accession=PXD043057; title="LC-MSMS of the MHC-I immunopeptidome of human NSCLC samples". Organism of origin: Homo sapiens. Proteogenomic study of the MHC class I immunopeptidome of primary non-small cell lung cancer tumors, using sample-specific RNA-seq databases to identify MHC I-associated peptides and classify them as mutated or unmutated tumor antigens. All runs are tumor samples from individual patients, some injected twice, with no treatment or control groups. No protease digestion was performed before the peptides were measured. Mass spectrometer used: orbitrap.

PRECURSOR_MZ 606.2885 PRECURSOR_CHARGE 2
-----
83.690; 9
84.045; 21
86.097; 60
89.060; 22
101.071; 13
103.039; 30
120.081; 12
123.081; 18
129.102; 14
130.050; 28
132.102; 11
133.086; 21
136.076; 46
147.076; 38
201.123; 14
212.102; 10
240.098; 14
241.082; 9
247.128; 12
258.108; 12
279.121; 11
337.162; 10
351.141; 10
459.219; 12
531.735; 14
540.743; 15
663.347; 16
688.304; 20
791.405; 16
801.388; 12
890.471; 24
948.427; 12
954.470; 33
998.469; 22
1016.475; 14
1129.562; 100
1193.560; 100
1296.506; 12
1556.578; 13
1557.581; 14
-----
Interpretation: QEYQRLM(+15.99)DI (firm, 99%)
Formula: C51H82N14O18S
Monoisotopic mass: 1210.5652 Da
Mass error: -2.3 ppm
Backbone bonds with an ion: 5 of 8
Protein: Keratin, type I cytoskeletal 19 (KRT19, P08727)
Position in protein: 361-369
Explained peaks:
84.045,E-H2O immonium
86.097,L/I immonium
101.071,a1
132.102,y1
136.076,Y immonium
240.098,b2-H2O
241.082,b2-NH3
247.128,y2
258.108,b2
531.735,b8-H2O++
540.743,b8++
663.347,y5
688.304,b5-NH3
791.405,y6
801.388,b6-NH3
890.471,y7-CH4SO
948.427,b7-NH3
954.470,y7
1016.475,b8-CH4SO